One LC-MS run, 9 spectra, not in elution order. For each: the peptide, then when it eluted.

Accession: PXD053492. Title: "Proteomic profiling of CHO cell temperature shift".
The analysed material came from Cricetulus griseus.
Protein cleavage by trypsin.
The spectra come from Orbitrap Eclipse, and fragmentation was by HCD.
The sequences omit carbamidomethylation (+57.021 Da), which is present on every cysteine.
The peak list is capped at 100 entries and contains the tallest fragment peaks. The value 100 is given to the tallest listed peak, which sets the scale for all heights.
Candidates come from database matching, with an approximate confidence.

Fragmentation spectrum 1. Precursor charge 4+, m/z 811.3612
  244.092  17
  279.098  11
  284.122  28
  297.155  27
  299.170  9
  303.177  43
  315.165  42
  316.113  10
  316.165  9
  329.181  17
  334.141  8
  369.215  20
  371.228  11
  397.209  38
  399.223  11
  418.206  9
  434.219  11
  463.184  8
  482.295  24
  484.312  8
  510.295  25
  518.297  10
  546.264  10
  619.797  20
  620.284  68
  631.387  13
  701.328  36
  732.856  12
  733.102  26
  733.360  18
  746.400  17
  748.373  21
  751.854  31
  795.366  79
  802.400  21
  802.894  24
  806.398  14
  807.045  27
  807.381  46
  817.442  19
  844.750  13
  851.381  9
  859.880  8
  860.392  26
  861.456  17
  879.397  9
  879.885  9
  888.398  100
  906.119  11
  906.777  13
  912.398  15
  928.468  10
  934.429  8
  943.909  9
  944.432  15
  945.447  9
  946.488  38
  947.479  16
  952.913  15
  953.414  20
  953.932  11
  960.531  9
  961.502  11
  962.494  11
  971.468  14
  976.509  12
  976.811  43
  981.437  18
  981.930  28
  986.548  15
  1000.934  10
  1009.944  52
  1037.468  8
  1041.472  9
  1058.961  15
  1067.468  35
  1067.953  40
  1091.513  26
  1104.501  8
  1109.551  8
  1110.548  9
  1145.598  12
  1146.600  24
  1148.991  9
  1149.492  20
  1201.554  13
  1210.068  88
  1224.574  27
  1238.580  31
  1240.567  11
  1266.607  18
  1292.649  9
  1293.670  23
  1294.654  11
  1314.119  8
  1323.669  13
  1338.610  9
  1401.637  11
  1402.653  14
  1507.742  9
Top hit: LKELFDAEYDGGEGESTYFDDLKGEMQR (confidence 99%)
Ions assigned: y15++ = 888.398, y13++ = 795.366, y5+ = 620.284, y18++ = 1009.944, y2+ = 303.177, internal-KGE = 315.165, b19-NH3++ = 1067.953, b8+ = 946.488, y11++ = 701.328, y19++ = 1067.468, y10+ = 1238.580, y12++ = 751.854, y17++ M+1 = 981.930, b10+ = 1224.574, internal-KGE-H2O = 297.155, y9+ = 1091.513, y6+ = 748.373, y20++ M+1 = 1149.492, y10++ = 619.797, y16++ M+1 = 953.414, b7+ = 817.442, y17++ = 981.437, y7+ = 861.456, internal-GGE = 244.092, b6+ = 746.400, y19-NH3++ = 1058.961, y16++ = 952.913, b17-H2O++ = 912.398, b5+ = 631.387, y11+ = 1401.637, y3+ = 434.219, internal-YD = 279.098, b3+ = 371.228, internal-DAE = 316.113, y9++ = 546.264, internal-KELF = 518.297, y18-H2O++ = 1000.934, b8-H2O+ = 928.468, y15-NH3++ = 879.885, y20++ = 1148.991, b12+ = 1338.610, b9+ M+1 = 1110.548, y16-H2O++ = 943.909, y15-H2O++ = 879.397, y14-NH3++ = 851.381, internal-FDAE = 463.184, internal-FDA = 334.141, y14++ = 859.880, b9+ = 1109.551, b4+ = 484.312
tR = 99.2 min

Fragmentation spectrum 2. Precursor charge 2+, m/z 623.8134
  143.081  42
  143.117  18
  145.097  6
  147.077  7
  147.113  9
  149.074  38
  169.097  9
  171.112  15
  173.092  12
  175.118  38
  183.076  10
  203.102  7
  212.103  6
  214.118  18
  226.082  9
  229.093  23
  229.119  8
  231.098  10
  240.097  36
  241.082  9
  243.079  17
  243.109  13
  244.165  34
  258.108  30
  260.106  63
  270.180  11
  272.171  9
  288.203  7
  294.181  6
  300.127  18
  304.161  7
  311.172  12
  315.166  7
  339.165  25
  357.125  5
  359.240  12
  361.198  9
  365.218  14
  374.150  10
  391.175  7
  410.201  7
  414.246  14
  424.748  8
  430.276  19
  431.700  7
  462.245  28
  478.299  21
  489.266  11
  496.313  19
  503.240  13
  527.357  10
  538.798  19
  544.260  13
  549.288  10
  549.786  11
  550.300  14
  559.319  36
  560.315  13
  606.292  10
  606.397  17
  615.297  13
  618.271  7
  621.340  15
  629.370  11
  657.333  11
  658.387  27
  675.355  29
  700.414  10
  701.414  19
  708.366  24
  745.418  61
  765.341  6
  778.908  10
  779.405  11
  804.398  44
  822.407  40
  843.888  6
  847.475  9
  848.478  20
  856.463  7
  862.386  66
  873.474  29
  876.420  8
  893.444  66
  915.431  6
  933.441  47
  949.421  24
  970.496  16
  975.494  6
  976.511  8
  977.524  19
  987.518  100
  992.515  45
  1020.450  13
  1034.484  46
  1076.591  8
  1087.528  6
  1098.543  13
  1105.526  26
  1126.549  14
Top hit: MQNQSVEAALR (confidence 99%)
Ions assigned: y9+ = 987.518, b2+ = 260.106, y7+ = 745.418, y1+ = 175.118, y5+ = 559.319, y8+ = 873.474, y6+ = 658.387, y4+ = 430.276, b2-NH3+ = 243.079, y9-NH3+ = 970.496, y10-NH3+ = 1098.543, parent-NH3++ = 615.297, y3+ = 359.240, y10-H2O++ M+1 = 549.786, b3+ = 374.150, y10-H2O++ = 549.288, y2+ = 288.203, internal-QSV = 315.166, b3-NH3+ = 357.125
Likely interfering peptide: GIVEFASKPAAR, 2+, precursor 623.35. Ions: b2+ = 171.112, b3+ = 270.180, y4+ = 414.246, y6+ = 629.370, y7+ = 700.414, y8+ = 847.475
tR = 47.9 min

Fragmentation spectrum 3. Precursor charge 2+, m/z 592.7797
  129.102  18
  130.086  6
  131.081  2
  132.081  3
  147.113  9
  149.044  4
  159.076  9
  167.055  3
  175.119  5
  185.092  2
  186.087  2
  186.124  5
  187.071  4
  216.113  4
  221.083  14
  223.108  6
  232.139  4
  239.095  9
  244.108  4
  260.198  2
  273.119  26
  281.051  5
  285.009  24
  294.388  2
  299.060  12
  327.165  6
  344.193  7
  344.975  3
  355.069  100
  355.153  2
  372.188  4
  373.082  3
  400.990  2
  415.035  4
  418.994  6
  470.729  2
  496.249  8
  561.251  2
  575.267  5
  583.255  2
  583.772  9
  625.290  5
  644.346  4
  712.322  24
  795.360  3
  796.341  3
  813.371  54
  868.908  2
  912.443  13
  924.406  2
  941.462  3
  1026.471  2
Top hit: TGNVTSEGTYR (confidence 99%)
Ions assigned: y7+ = 813.371, b3+ = 273.119, y6+ = 712.322, y8+ = 912.443, b2+ = 159.076, parent-H2O++ = 583.772, y4+ = 496.249, a4+ = 344.193, y1+ = 175.119, y5+ = 625.290, b4+ = 372.188, y7-NH3+ = 796.341, y7-H2O+ = 795.360, a2+ = 131.081, y9+ = 1026.471
tR = 28.1 min

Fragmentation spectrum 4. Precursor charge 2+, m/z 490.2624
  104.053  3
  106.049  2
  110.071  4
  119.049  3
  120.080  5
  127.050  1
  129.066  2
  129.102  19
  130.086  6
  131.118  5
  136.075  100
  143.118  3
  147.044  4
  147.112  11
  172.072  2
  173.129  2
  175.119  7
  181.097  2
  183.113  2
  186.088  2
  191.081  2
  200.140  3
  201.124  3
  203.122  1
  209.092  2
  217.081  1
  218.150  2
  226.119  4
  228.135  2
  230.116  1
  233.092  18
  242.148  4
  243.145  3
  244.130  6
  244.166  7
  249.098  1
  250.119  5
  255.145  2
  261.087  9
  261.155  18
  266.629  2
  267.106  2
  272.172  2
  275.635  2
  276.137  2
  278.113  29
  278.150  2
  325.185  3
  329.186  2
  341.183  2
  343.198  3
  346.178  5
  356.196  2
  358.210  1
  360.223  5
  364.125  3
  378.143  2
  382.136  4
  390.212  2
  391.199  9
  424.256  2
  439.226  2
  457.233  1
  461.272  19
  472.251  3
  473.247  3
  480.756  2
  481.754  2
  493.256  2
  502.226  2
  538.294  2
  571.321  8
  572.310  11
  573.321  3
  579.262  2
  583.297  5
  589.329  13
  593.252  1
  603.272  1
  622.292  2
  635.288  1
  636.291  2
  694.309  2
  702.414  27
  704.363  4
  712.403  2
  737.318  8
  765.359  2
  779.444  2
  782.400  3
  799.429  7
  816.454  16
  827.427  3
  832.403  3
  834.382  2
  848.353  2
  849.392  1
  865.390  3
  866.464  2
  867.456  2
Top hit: YNLQTVNK (confidence 99%)
Ions assigned: imm. Y = 136.075, b2+ = 278.113, y6+ = 702.414, y4+ = 461.272, y1-H2O+ = 129.102, y2+ = 261.155, y7+ = 816.454, y5+ = 589.329, y1+ = 147.112, b2-NH3+ = 261.087, b3+ = 391.199, y5-H2O+ = 571.321, y7-NH3+ = 799.429, y1-NH3+ = 130.086, y2-NH3+ = 244.130, y3+ = 360.223, a2+ = 250.119, internal-LQ = 242.148, internal-TV = 201.124, y3-NH3+ = 343.198, internal-NL-CO = 200.140, y2-H2O+ = 243.145, internal-TV-H2O = 183.113, b4-NH3+ = 502.226, parent-NH3++ = 481.754, internal-TV-CO = 173.129, internal-NL = 228.135, b5-NH3+ = 603.272
tR = 38.7 min

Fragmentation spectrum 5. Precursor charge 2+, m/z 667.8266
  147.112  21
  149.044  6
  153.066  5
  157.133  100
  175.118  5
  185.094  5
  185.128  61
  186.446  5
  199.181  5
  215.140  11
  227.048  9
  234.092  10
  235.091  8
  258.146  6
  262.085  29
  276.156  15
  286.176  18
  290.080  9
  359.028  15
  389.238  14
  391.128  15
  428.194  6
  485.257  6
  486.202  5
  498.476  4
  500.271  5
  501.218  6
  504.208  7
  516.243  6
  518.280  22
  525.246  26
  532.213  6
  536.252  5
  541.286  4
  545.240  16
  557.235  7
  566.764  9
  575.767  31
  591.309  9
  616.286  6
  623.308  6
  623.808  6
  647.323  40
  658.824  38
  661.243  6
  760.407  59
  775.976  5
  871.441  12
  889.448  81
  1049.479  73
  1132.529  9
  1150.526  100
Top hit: ALTCEIEELEK (confidence 99%)
Ions assigned: y9+ = 1150.526, a2+ = 157.133, y7+ = 889.448, y8+ = 1049.479, b2+ = 185.128, y6+ = 760.407, y5+ = 647.323, parent-H2O++ = 658.824, y9++ = 575.767, internal-TC = 262.085, y8++ = 525.246, y4+ = 518.280, y1+ = 147.112, b3+ = 286.176, internal-TCE = 391.128, y2+ = 276.156, y3+ = 389.238, y7-H2O+ = 871.441, internal-LT = 215.140, internal-TC-CO = 234.092, internal-CE = 290.080, y9-H2O++ = 566.764, internal-LTCE = 504.208, b5-H2O+ = 557.235, b4-H2O+ = 428.194, y8-H2O++ = 516.243, y2-H2O+ = 258.146, internal-IEEL = 485.257, y10-H2O++ M+1 = 623.808, y10-H2O++ = 623.308, internal-EIEE = 501.218, y4-H2O+ = 500.271
tR = 75.1 min

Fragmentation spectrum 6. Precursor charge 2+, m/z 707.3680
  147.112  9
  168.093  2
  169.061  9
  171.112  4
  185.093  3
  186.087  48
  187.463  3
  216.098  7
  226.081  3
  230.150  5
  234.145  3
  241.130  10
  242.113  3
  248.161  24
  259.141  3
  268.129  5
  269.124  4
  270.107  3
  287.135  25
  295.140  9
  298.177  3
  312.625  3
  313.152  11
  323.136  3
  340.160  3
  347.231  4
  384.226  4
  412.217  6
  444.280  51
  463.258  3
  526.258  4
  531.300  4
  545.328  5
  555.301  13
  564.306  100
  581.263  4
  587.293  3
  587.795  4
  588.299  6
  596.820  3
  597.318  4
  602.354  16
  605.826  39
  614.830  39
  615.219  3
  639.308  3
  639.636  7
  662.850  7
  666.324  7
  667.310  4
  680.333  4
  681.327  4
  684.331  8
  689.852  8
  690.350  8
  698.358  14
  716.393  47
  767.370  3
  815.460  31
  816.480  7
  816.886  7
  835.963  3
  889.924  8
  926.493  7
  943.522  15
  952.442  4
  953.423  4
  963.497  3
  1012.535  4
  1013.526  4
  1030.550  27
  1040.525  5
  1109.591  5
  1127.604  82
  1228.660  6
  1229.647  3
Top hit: ANTPSQVNGTPVTK (confidence 99%)
Ions assigned: y11++ = 564.306, y11+ = 1127.604, y4+ = 444.280, b2+ = 186.087, y7+ = 716.393, y12-H2O++ = 605.826, y12++ = 614.830, y8+ = 815.460, y10+ = 1030.550, b3+ = 287.135, y2+ = 248.161, y6+ = 602.354, y9+ = 943.522, y11-H2O++ = 555.301, internal-NTP = 313.152, y1+ = 147.112, internal-NTP-H2O = 295.140, b2-NH3+ = 169.061, internal-NT = 216.098, y9-NH3+ = 926.493, y13-H2O++ = 662.850, internal-PSQV = 412.217, y12+ = 1228.660, y5+ = 545.328, y11-H2O+ = 1109.591, y2-H2O+ = 230.150, y3+ = 347.231, b10-NH3+ = 953.423, b3-H2O+ = 269.124, y10-H2O+ = 1012.535, b10-H2O+ = 952.442, b7-NH3+ = 681.327, y10-NH3+ = 1013.526, b7-H2O+ = 680.333, internal-PSQVN = 526.258, b6-H2O+ = 581.263, b3-NH3+ = 270.107, a3+ = 259.141, internal-PS = 185.093, internal-TPV = 298.177, y9-H2O++ = 463.258
tR = 35.3 min

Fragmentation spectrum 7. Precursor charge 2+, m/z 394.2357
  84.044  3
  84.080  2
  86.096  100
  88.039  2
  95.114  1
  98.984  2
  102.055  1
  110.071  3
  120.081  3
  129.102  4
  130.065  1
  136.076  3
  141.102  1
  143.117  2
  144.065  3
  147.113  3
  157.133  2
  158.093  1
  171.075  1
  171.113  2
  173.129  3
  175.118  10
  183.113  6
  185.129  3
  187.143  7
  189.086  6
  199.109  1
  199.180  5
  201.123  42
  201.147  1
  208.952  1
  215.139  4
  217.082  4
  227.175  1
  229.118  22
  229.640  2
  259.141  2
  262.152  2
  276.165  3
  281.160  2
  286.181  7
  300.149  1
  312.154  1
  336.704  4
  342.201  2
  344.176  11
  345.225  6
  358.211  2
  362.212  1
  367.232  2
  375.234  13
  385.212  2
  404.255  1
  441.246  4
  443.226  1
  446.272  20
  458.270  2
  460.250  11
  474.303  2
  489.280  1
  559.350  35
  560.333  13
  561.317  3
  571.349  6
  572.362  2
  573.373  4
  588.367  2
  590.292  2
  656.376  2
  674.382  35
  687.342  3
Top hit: IDLAVTR (confidence 98%)
Ions assigned: imm. L/I = 86.096, a2+ = 201.123, y6+ = 674.382, y5+ = 559.350, b2+ = 229.118, y4+ = 446.272, y3+ = 375.234, y1+ = 175.118, y2+ = 276.165, internal-LA = 185.129, internal-LA-CO = 157.133, y2-NH3+ = 259.141, y6-H2O+ = 656.376, imm. D = 88.039, internal-AV = 171.113, b3+ = 342.201, internal-AV-CO = 143.117, y3-NH3+ = 358.211, y1-NH3+ = 158.093
tR = 53.1 min

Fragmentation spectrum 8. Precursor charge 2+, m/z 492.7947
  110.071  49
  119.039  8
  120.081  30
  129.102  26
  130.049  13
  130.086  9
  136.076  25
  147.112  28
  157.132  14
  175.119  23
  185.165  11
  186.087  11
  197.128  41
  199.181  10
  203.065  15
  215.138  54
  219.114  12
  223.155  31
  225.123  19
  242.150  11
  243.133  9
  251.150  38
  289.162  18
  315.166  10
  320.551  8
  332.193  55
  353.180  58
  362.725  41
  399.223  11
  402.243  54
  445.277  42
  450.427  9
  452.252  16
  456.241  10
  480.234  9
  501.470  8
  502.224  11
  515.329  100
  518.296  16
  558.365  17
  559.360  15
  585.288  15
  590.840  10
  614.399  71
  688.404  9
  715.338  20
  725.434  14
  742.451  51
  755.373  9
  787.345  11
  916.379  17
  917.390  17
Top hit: ELQVILNR (confidence 99%)
Ions assigned: y4+ = 515.329, y5+ = 614.399, b3-H2O+ = 353.180, a2+ = 215.138, y3+ = 402.243, y6+ = 742.451, y1+ = 175.119, b2-H2O+ = 225.123, y2+ = 289.162, b4-H2O+ = 452.252, y6-NH3+ = 725.434, b2+ = 243.133
tR = 64.3 min

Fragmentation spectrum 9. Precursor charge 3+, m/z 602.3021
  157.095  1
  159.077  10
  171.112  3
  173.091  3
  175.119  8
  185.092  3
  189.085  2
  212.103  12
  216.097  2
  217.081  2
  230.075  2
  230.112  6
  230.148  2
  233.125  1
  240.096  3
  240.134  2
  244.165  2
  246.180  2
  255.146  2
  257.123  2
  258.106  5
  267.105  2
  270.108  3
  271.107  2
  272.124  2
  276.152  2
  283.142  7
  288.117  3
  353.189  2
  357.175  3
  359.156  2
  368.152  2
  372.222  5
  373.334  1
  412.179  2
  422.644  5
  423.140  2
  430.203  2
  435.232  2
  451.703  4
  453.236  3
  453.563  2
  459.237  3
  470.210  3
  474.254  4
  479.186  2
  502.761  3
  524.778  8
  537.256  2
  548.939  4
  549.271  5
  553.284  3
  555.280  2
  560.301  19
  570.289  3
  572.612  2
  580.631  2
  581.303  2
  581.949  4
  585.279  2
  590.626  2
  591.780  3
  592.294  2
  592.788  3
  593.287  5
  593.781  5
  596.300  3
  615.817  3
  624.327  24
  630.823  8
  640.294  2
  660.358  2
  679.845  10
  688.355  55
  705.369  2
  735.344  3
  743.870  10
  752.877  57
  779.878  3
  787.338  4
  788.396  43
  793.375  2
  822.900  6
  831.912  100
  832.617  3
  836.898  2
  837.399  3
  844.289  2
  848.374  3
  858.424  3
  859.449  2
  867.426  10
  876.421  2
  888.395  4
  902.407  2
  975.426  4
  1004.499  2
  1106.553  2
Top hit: AASAEQQATIERNPYR (confidence 99%)
Ions assigned: y14++ = 831.912, y12++ = 752.877, y11++ = 688.355, y13++ = 788.396, y10++ = 624.327, y9++ = 560.301, b3-H2O+ = 212.103, y12-H2O++ = 743.870, y11-NH3++ = 679.845, internal-AS = 159.077, y15++ = 867.426, y1+ = 175.119, y8++ = 524.778, b4-H2O+ = 283.142, y14-H2O++ = 822.900, b3+ = 230.112, y4+ = 549.271, internal-EQ = 258.106, y7++ = 474.254, y13-NH3++ = 779.878, parent-H2O+++ = 596.300, y15-H2O++ = 858.424, internal-SAE = 288.117, y10-NH3++ = 615.817, internal-AT = 173.091, internal-SAE-H2O = 270.108, internal-EQ-H2O = 240.096, b5-H2O+ = 412.179, internal-ASAE = 359.156, y5++ = 353.189, internal-QQ = 257.123, y3+ = 435.232, y5+ = 705.369
tR = 38.8 min